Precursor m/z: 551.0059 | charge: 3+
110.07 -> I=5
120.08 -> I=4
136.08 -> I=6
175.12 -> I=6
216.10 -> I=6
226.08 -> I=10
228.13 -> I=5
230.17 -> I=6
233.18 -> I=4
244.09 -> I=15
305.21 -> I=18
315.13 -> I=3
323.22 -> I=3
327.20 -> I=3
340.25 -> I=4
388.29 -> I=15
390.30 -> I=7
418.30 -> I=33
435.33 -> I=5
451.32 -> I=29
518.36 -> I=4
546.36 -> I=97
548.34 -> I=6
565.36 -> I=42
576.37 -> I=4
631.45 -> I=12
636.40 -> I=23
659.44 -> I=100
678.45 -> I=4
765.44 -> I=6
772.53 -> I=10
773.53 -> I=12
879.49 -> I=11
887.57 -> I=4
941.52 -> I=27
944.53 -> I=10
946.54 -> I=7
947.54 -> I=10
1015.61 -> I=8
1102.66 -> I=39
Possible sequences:
1. [+304.2071]-IQLINEANK[+304.2071] [99%]
PTMs: a TMTpro tag on the N-terminus and a TMTpro tag on K9
Share of listed intensity explained: 71%
Bond coverage: 8 of 8
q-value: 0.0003
Protein match: Neutral alpha-glucosidase AB (GANAB, A0A9F2RC19)
Protein positions: 3-11
Protein's organism: Python bivittatus
Stretches of unproven order: none
Matched peaks:
216.10,internal NE-CO
226.08,internal NE-H2O
228.13,internal IN
244.09,internal NE
305.21,intact tag
315.13,internal NEA
390.30,a1
418.30,b1
451.32,y1
518.36,a2
546.36,b2
548.34,y2-NH3
565.36,y2
631.45,a3
636.40,y3
659.44,b3
765.44,y4
772.53,b4
879.49,y5
1015.61,b6

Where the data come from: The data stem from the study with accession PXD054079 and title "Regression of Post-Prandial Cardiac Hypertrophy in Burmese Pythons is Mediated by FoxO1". Organism: Python bivittatus. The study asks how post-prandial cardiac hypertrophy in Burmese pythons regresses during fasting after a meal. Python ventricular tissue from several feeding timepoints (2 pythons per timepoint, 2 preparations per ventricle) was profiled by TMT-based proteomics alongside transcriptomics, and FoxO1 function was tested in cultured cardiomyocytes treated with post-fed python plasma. Experimental condition: material: heart ventricle tissue; mixed: pooled feeding timepoints (TMT multiplex). Protein digestion was performed with trypsin. Instrument for these spectra: Q Exactive HF-X. Multiply charged fragments may be listed at their singly charged m/z, since the data were charge-deconvoluted.